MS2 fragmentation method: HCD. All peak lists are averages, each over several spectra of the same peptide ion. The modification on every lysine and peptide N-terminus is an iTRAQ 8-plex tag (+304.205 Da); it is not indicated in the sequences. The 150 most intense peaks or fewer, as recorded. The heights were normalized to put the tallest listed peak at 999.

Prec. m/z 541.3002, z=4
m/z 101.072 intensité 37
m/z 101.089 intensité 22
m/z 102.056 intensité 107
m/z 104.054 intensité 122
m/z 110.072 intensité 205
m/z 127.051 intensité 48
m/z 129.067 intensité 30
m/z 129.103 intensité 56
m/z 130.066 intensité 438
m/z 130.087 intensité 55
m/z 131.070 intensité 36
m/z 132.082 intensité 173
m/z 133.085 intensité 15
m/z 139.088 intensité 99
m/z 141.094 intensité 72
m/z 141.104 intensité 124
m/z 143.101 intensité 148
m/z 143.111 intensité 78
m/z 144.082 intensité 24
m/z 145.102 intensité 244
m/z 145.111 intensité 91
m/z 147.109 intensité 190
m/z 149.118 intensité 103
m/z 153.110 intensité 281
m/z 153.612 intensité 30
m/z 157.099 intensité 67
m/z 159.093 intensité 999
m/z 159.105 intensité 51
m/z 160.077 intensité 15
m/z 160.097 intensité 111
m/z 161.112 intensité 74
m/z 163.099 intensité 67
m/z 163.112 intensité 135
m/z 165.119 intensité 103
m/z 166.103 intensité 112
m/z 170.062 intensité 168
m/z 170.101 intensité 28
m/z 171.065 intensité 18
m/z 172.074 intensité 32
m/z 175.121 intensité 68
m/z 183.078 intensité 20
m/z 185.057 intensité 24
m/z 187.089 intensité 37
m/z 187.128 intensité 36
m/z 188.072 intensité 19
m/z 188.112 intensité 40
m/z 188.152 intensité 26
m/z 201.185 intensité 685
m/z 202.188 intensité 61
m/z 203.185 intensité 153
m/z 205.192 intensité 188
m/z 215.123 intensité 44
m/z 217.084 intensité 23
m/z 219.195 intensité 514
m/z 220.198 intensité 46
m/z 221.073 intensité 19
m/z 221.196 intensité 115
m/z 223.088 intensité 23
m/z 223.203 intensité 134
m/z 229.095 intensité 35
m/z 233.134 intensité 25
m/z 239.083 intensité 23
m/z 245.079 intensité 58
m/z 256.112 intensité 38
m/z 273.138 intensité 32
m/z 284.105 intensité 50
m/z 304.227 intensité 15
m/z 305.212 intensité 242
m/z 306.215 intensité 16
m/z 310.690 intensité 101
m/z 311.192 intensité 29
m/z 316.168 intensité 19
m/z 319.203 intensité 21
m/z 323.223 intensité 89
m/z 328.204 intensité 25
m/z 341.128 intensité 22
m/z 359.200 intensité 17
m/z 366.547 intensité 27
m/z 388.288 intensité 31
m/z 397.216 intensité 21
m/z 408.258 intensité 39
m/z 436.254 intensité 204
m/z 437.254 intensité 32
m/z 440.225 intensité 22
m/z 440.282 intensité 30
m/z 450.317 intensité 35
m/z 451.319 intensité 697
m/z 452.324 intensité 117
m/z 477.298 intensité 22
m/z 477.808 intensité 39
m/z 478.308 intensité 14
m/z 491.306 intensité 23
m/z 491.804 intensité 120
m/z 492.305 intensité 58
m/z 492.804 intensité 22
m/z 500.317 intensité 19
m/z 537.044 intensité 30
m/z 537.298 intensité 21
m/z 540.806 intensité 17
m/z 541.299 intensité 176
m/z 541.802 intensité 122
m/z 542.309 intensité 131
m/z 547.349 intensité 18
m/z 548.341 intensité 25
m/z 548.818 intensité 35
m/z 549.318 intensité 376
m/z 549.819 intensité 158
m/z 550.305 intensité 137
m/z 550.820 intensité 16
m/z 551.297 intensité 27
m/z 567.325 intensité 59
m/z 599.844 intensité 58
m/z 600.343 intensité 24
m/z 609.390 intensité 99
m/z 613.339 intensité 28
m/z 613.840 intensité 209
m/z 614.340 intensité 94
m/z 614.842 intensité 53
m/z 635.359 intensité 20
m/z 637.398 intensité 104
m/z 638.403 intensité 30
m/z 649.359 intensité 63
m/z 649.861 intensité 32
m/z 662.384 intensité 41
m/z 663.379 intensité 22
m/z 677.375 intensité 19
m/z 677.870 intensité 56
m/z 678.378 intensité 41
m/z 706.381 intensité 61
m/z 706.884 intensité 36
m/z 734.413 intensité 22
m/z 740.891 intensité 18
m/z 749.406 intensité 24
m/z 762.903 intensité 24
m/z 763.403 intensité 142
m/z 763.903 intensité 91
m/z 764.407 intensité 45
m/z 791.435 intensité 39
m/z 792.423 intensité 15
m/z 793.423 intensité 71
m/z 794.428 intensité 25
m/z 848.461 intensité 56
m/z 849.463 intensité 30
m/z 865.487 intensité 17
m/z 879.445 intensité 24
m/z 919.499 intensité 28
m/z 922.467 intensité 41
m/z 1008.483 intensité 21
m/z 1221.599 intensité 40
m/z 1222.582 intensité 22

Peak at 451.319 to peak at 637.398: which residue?
Between the peaks lies a gap of 186.079, matching tryptophan (W), for which the residue mass is 186.079.

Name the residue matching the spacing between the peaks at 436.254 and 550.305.
Here the gap is 114.051, a match for asparagine (N) with its residue mass of 114.043.

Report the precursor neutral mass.
2161.172 Da, from (m/z − 1.00728) × 4.

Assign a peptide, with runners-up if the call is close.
{"MNKDEAGGNWK": "99%"}

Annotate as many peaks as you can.
  451.319 y1
  637.398 y2
  319.203 y2++
  865.487 y5
  436.254 b1
  550.305 b2
  491.804 b3++
  549.318 b4++
  613.840 b5++
  649.359 b6++
  677.870 b7++
  706.381 b8++
  763.403 b9++
  310.690 y2-NH3++
  734.413 y3-NH3
  791.435 y4-NH3
  848.461 y5-NH3
  919.499 y6-NH3
  408.258 a1
  537.044 prec-NH3++++
  541.299 prec++++
  229.095 GGN internal
  662.384 NKD internal
  677.375 KDE internal
  102.056 imm. E
  104.054 imm. M
  159.093 imm. W
  305.212 whole tag
  160.097 imm. W iso1
  306.215 whole tag iso1
  311.192 y2-NH3++ iso1
  437.254 b1 iso1
  452.324 y1 iso1
  492.305 b3++ iso1
  492.804 b3++ iso2
  537.298 prec-NH3++++ iso1
  549.819 b4++ iso1
  614.340 b5++ iso1
  614.842 b5++ iso2
  638.403 y2 iso1
  649.861 b6++ iso1
  663.379 NKD internal iso1
  678.378 b7++ iso1
  706.884 b8++ iso1
  763.903 b9++ iso1
  764.407 b9++ iso2
  849.463 y5-NH3 iso1

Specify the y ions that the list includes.
y1, y2 and y5.

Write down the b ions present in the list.
b1, b2, b3, b4, b5, b6, b7, b8 and b9.

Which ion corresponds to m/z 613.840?
m/z 613.840 is labelled b5++, which refers to the first 5 residues (MNKDE), charge 2+.